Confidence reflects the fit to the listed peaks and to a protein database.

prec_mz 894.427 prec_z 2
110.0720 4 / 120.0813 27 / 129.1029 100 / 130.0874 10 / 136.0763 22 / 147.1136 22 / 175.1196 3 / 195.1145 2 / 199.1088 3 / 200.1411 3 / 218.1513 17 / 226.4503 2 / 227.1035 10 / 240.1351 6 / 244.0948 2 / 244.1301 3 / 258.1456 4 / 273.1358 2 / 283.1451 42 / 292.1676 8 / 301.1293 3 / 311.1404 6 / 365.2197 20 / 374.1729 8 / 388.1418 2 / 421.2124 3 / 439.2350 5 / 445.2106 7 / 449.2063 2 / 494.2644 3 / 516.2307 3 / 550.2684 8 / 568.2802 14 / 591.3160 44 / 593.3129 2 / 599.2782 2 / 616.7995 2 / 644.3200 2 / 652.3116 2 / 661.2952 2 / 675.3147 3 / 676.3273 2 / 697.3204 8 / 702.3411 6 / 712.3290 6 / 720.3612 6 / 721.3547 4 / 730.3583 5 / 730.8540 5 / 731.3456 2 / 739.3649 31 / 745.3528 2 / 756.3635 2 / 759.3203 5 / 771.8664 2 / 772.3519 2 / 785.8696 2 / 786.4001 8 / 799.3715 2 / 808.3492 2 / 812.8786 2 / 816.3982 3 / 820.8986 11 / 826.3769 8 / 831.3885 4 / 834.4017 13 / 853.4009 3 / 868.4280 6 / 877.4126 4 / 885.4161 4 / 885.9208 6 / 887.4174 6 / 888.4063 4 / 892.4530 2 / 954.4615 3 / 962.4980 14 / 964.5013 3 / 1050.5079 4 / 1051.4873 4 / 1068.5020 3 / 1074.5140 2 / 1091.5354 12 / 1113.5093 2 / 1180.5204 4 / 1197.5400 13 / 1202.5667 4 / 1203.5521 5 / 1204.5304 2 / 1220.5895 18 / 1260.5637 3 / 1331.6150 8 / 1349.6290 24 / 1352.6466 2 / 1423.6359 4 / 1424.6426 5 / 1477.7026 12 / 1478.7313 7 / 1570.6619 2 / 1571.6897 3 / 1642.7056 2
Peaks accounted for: 120.0813 (immonium F); 129.1029 (y1-18); 130.0874 (y1-17); 136.0763 (immonium Y); 147.1136 (y1); 199.1088 (internal EP-28); 200.1411 (y2-18); 218.1513 (y2); 227.1035 (internal EP); 240.1351 (internal KE-18); 244.0948 (internal NE); 258.1456 (internal KE); 283.1451 (a2); 292.1676 (internal YK); 311.1404 (b2); 365.2197 (y3); 374.1729 (internal PEF); 421.2124 (internal YKE); 439.2350 (b3); 445.2106 (internal PEFA); 494.2644 (y4); 516.2307 (internal KEEE); 550.2684 (b4-18); 568.2802 (b4); 591.3160 (y5); 599.2782 (b9^2+); 675.3147 (y11^2+); 697.3204 (b5); 702.3411 (y6-18); 712.3290 (b11^2+); 720.3612 (y6); 730.3583 (y12-18^2+); 730.8540 (y12-17^2+); 739.3649 (y12^2+); 785.8696 (b12^2+); 808.3492 (b6-18); 816.3982 (y7-18); 820.8986 (y13^2+); 834.4017 (y7); 885.4161 (p-18^2+); 885.9208 (p-17^2+); 954.4615 (b7); 962.4980 (y8); 1051.4873 (b8-17); 1068.5020 (b8); 1074.5140 (y9-17); 1091.5354 (y9); 1180.5204 (b9-17); 1197.5400 (b9); 1202.5667 (y10-18); 1203.5521 (y10-17); 1220.5895 (y10); 1331.6150 (y11-18); 1349.6290 (y11); 1423.6359 (b11); 1424.6426 (b11 13C)
Top candidate: FYKEEEKNEPEFAK [almost certain, 99%]
Share of listed intensity explained: 81%; Bonds covered: 13 of 13; Measured neutral mass: 1786.839 Da

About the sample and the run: The digestion used trypsin. Peptides were fragmented with HCD.